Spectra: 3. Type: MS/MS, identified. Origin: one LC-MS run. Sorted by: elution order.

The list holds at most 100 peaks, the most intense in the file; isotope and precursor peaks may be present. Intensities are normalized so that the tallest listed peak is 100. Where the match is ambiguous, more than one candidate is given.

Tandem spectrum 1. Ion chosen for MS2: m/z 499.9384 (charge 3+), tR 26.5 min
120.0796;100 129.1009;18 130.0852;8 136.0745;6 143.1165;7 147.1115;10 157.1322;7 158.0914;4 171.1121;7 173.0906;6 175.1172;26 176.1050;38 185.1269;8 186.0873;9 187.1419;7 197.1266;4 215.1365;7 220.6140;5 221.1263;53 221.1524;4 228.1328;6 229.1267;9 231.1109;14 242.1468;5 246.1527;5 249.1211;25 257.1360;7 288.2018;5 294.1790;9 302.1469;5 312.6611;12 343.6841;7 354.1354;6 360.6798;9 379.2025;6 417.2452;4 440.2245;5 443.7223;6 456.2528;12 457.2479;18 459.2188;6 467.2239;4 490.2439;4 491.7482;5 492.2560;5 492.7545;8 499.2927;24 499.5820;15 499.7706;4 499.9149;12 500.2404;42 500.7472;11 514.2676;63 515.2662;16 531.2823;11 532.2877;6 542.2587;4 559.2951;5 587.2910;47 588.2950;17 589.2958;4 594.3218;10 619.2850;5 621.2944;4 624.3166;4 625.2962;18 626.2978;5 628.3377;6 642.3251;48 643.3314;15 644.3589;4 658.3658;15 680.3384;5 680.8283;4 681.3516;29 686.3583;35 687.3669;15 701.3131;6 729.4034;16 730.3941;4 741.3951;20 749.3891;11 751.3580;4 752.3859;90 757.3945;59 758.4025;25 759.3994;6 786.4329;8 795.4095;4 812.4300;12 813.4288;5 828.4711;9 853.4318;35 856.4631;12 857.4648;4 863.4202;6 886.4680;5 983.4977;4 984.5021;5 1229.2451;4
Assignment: RDLAMVAVQGPNAR
Estimated probability: 99%
Annotated peaks:
| m/z | ion |
|---|---|
| 158.0914 | y1-17 |
| 175.1172 | y1 |
| 220.6140 | y4-17^2+ |
| 229.1267 | y4^2+ |
| 246.1527 | y2 |
| 249.1211 | y5-17^2+ |
| 343.6841 | b6^2+ |
| 379.2025 | b7^2+ |
| 440.2245 | y4-17 |
| 456.2528 | b4 |
| 457.2479 | y4 |
| 514.2676 | y5 |
| 515.2662 | y5 M+1 |
| 559.2951 | a5 |
| 587.2910 | b5 |
| 588.2950 | b5 M+1 |
| 589.2958 | b5 M+2 |
| 625.2962 | y6-17 |
| 626.2978 | y6-17 M+1 |
| 642.3251 | y6 |
| 643.3314 | y6 M+1 |
| 658.3658 | a6 |
| 686.3583 | b6 |
| 687.3669 | b6 M+1 |
| 729.4034 | a7 |
| 741.3951 | y7 |
| 749.3891 | p^2+ |
| 757.3945 | b7 |
| 758.4025 | b7 M+1 |
| 759.3994 | b7 M+2 |
| 795.4095 | y8-17 |
| 812.4300 | y8 |
| 813.4288 | y8 M+1 |
| 828.4711 | a8 |
| 856.4631 | b8 |
| 857.4648 | b8 M+1 |
Likely also present: FTASSNVFK/2 at m/z 500.76, with y1 147.1115, y2 294.1790, y5 594.3218, y6 681.3516, y7 752.3859, y8 853.4318

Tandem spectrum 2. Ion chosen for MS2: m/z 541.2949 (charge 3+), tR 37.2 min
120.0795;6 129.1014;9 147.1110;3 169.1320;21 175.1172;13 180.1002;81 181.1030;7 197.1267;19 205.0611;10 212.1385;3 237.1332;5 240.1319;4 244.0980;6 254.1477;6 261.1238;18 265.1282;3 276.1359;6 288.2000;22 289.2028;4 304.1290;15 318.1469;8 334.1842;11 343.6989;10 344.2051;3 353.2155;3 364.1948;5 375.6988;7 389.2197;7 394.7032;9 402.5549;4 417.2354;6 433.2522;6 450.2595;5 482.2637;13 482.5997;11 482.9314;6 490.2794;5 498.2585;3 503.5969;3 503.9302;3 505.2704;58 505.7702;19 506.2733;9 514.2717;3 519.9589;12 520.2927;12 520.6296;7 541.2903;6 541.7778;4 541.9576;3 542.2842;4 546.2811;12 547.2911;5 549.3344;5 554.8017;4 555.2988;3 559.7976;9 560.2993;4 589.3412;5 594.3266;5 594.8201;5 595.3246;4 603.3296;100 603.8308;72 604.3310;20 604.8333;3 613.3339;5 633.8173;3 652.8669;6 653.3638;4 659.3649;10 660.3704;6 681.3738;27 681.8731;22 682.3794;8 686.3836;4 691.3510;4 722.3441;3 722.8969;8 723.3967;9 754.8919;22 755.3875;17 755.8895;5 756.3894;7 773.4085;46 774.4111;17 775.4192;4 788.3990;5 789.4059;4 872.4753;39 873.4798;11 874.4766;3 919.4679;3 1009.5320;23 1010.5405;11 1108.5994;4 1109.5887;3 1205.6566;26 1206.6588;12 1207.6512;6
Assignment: LM[Oxidation]GVPVHVNIEEIR
Estimated probability: 99%
Annotated peaks:
| m/z | ion |
|---|---|
| 175.1172 | y1 |
| 197.1267 | b2-64 |
| 205.0611 | int(M[Oxidation]G) |
| 237.1332 | int(VH) |
| 254.1477 | b3-64 |
| 261.1238 | b2 |
| 265.1282 | y4-17^2+ |
| 288.2000 | y2 |
| 289.2028 | y2 M+1 |
| 304.1290 | int(M[Oxidation]GV) |
| 318.1469 | b3 |
| 334.1842 | int(PVH) |
| 353.2155 | b4-64 |
| 375.6988 | b7^2+ |
| 417.2354 | y3 |
| 433.2522 | int(VPVH) |
| 503.5969 | y13^3+ |
| 503.9302 | y13^3+ M+1 |
| 505.2704 | y8^2+ |
| 505.7702 | y8^2+ M+1 |
| 506.2733 | y8^2+ M+2 |
| 514.2717 | b5 |
| 519.9589 | p-64^3+ |
| 520.2927 | p-64^3+ M+1 |
| 520.6296 | p-64^3+ M+2 |
| 541.2903 | p^3+ |
| 546.2811 | y4 |
| 547.2911 | int(PVHVN) |
| 549.3344 | b6-64 |
| 554.8017 | y9^2+ |
| 555.2988 | y9^2+ M+1 |
| 594.3266 | y10-18^2+ |
| 594.8201 | y10-17^2+ |
| 595.3246 | y10-17^2+ M+1 |
| 603.3296 | y10^2+ |
| 603.8308 | y10^2+ M+1 |
| 604.3310 | y10^2+ M+2 |
| 604.8333 | y10^2+ M+3 |
| 613.3339 | b6 |
| 652.8669 | y11^2+ |
| 653.3638 | y11^2+ M+1 |
| 659.3649 | y5 |
| 660.3704 | y5 M+1 |
| 681.3738 | y12^2+ |
| 681.8731 | y12^2+ M+1 |
| 682.3794 | y12^2+ M+2 |
| 722.8969 | y13-64^2+ |
| 723.3967 | y13-64^2+ M+1 |
| 754.8919 | y13^2+ |
| 755.3875 | y13^2+ M+1 |
| 755.8895 | y13^2+ M+2 |
| 756.3894 | y13^2+ M+3 |
| 773.4085 | y6 |
| 774.4111 | y6 M+1 |
| 775.4192 | y6 M+2 |
| 872.4753 | y7 |
| 873.4798 | y7 M+1 |
| 874.4766 | y7 M+2 |
| 1009.5320 | y8 |
| 1010.5405 | y8 M+1 |
| 1108.5994 | y9 |
| 1205.6566 | y10 |
| 1206.6588 | y10 M+1 |

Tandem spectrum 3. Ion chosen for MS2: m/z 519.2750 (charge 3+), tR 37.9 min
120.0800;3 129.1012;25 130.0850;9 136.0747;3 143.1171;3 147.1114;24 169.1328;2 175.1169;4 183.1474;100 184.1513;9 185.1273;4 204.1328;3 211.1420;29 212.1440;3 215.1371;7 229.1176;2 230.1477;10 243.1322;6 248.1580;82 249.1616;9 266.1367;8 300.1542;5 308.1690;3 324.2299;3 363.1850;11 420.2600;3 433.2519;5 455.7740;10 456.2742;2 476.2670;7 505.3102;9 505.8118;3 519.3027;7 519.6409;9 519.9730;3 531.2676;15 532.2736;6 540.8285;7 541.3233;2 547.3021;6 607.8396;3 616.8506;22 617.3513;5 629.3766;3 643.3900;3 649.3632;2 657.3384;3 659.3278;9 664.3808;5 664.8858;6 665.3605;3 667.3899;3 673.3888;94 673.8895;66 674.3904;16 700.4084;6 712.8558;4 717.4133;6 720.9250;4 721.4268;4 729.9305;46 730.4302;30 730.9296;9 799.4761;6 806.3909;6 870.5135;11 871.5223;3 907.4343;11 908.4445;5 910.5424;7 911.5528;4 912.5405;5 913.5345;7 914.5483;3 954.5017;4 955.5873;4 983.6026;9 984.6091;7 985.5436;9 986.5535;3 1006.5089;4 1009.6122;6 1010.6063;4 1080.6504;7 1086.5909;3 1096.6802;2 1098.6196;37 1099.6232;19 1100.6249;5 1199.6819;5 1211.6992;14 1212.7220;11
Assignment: IEIGHVTFGAPMQR
Estimated probability: 90%
Annotated peaks:
| m/z | ion |
|---|---|
| 120.0800 | imm F |
| 175.1169 | y1 |
| 215.1371 | a2 |
| 243.1322 | b2 |
| 266.1367 | y4^2+ |
| 531.2676 | y4 |
| 532.2736 | y4 M+1 |
| 649.3632 | b6 |
| 657.3384 | y12^2+ |
| 659.3278 | y6 |
| 712.8558 | y13-18^2+ |
| 806.3909 | y7 |
| 907.4343 | y8 |
| 908.4445 | y8 M+1 |
| 954.5017 | b9 |
| 1006.5089 | y9 |

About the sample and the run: The proteins were cleaved with trypsin. The instrument in this experiment was Orbitrap Exploris 480; ions were fragmented by HCD.